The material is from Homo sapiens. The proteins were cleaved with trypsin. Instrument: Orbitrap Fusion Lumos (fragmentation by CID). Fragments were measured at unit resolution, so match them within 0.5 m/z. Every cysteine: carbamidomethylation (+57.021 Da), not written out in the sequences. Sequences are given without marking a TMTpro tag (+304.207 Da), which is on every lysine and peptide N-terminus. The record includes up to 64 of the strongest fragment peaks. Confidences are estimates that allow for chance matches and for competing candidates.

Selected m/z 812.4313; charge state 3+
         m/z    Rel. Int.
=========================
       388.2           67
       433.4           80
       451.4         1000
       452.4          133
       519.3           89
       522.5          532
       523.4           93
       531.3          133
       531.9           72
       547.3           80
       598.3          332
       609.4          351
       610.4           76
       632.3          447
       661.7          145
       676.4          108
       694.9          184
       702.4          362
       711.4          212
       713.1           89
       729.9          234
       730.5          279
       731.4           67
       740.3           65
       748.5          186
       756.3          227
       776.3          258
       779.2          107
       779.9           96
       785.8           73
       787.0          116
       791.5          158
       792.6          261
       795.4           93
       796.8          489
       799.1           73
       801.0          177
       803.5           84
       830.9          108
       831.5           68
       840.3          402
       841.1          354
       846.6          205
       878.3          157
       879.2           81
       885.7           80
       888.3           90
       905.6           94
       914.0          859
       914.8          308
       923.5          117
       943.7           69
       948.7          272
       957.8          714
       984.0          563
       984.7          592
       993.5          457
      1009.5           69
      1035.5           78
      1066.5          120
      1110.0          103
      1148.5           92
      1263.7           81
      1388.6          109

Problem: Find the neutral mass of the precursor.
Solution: Taking the proton mass 1.00728 off the m/z and then multiplying by 3 gives 2434.272 Da.

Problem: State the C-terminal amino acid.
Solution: Residue: lysine (K).

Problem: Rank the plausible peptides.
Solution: QISSSDILDSAEEFSAK
Confidence: firm

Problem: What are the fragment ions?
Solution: 451.4 = y1 +K | 522.5 = y2 +A | 609.4 = y3 +S | 756.3 = y4 +F | 885.7 = y5 +E | 1035.5 = b7 | 1263.7 = b9 +LD | 632.3 = b9^2 | 711.4 = b11^2 +SA | 776.3 = b12^2 +E | 840.3 = b13^2 +E | 914.0 = b14^2 +F | 957.8 = b15^2 +S | 993.5 = b16^2 +A | 748.5 = y11-18^2 | 831.5 = b13-18^2 | 948.7 = b15-18^2 | 984.0 = b16-18^2 | 433.4 = b1 or y1-18 | 702.4 = b11-18^2 or b4-18 | 452.4 = y1 13C | 523.4 = y2 13C | 610.4 = y3 13C

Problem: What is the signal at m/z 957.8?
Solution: Peak at m/z 957.8, assigned b15^2: the first 15 residues (QISSSDILDSAEEFS), charge 2+.

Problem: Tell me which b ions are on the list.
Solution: b7, b9, b11, b12, b13, b14, b15 and b16.

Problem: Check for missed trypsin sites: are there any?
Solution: No site was missed.

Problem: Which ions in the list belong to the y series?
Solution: y1, y2, y3, y4 and y5.